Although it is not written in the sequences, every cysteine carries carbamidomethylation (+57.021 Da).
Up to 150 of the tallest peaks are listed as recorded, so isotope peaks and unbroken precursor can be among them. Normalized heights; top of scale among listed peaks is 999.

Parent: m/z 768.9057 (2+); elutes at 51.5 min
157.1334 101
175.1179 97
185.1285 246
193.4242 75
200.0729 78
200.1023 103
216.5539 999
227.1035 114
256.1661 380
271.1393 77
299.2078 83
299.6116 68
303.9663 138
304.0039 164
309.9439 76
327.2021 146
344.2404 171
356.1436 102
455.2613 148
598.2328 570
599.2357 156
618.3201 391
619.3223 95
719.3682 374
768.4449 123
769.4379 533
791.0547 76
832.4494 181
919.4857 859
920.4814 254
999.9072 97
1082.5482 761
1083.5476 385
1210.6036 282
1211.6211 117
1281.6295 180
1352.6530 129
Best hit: IAAAQYSLTGSEVAR [99%]
Theoretical neutral mass: 1535.7944 Da
Share of listed intensity explained: 58%
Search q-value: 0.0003
Protein: Clathrin coat assembly protein AP180 isoform X1 (snap91a, A0A8N7T6A8)
Location: 10-24
Precursor neutral mass: 1535.797 Da
Fragment matches: 157.1334 [a2+]; 175.1179 [y1+]; 185.1285 [b2+]; 200.1023 [int. AQ]; 256.1661 [b3+]; 271.1393 [int. AAQ]; 299.2078 [a4+]; 327.2021 [b4+]; 455.2613 [b5+]; 618.3201 [b6+]; 619.3223 [b6+ isotope]; 719.3682 [y7+]; 832.4494 [y8+]; 919.4857 [b9+]; 920.4814 [b9+ isotope]; 1082.5482 [y10+]; 1083.5476 [y10+ isotope]; 1210.6036 [y11+]; 1281.6295 [y12+]

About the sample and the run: Sampled organism(s): Danio rerio. Conditions of this sample: material: photoreceptor outer segments (retina); genotype: wild type sibling; time: adult, 5 months; extract: sucrose gradient enriched outer segments. Digest: trypsin. Instrument and fragmentation method: Q Exactive HF, HCD.